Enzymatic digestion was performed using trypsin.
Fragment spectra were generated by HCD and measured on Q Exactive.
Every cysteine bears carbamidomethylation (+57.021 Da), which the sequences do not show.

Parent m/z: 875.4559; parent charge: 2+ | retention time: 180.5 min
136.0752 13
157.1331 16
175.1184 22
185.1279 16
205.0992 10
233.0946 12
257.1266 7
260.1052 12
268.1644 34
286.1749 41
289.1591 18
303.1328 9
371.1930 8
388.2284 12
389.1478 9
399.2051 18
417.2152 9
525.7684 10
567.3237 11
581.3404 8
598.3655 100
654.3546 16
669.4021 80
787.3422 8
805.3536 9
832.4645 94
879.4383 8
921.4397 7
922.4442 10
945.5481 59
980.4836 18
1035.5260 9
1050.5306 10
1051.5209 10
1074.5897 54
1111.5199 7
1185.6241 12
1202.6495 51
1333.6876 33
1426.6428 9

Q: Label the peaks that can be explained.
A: 175.1184 (y1), 289.1591 (y2), 388.2284 (y3), 598.3655 (y5), 669.4021 (y6), 832.4645 (y7), 945.5481 (y8), 1074.5897 (y9), 1202.6495 (y10), 1333.6876 (y11), 185.1279 (b2), 286.1749 (b3), 417.2152 (b4), 805.3536 (b7), 581.3404 (y5-NH3), 1185.6241 (y10-NH3), 268.1644 (b3-H2O), 399.2051 (b4-H2O), 787.3422 (b7-H2O), 157.1331 (a2), 205.0992 (internal-TM-CO), 233.0946 (internal-TM), 260.1052 (internal-MQ), 371.1930 (internal-QEL), 389.1478 (internal-MQE), 136.0752 (immonium Y)

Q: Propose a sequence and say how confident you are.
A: ALTMMQELYAPIVNR (99%)

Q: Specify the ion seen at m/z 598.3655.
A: The ion y5 gives the peak at m/z 598.3655; it corresponds to the last 5 residues (PIVNR), charge 1+.

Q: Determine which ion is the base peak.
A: The peak at m/z 598.3655 is the ion y5, which here means the last 5 residues (PIVNR), charge 1+.

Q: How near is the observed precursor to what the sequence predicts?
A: m/z (calc) = 875.4550; error = +1.1 ppm.

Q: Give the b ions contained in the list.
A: b2, b3, b4 and b7.